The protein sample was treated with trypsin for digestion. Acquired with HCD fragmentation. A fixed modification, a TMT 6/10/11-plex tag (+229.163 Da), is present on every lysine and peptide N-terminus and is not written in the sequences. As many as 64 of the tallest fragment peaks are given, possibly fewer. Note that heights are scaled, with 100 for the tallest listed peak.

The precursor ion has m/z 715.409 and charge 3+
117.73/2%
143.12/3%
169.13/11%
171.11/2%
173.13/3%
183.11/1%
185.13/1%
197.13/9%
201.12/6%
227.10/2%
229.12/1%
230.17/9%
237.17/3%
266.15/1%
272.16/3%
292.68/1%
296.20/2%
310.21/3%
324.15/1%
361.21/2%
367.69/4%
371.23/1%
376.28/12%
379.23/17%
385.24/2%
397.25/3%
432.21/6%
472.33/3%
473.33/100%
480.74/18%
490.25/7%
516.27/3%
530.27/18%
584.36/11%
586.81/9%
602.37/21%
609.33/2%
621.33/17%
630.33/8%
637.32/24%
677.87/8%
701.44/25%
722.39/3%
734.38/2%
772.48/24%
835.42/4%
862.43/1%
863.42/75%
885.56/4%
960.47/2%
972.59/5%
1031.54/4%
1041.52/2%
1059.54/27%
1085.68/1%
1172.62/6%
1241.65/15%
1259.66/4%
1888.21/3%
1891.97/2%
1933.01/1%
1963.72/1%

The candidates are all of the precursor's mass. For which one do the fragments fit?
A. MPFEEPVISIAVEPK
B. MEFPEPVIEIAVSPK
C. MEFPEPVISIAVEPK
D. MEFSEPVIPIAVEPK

Option C. For the b and y ions, the match counts are 16 for A, 13 for B, 18 for C and 11 for D.

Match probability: 99%
Interpreted peaks:
143.12	internal AV-CO
169.13	internal PV-CO
171.11	internal AV
173.13	internal IS-CO
183.11	internal IS-H2O
185.13	internal IA
197.13	internal PV
201.12	internal IS
227.10	internal PE
229.12	internal VE
230.17	whole tag
237.17	y2++
272.16	internal SIA
292.68	y3-H2O++
310.21	internal PVI
324.15	internal PEP
361.21	b1
371.23	internal SIAV
376.28	y1
385.24	internal ISIA
397.25	internal PVIS
473.33	y2
490.25	b2
584.36	y3-H2O
602.37	y3
609.33	a3
637.32	b3
701.44	y4
734.38	b4
772.48	y5
835.42	a5
863.42	b5
885.56	y6
960.47	b6
972.59	y7
1031.54	a7
1041.52	b7-H2O
1059.54	b7
1085.68	y8
1172.62	b8
1241.65	b9-H2O
1259.66	b9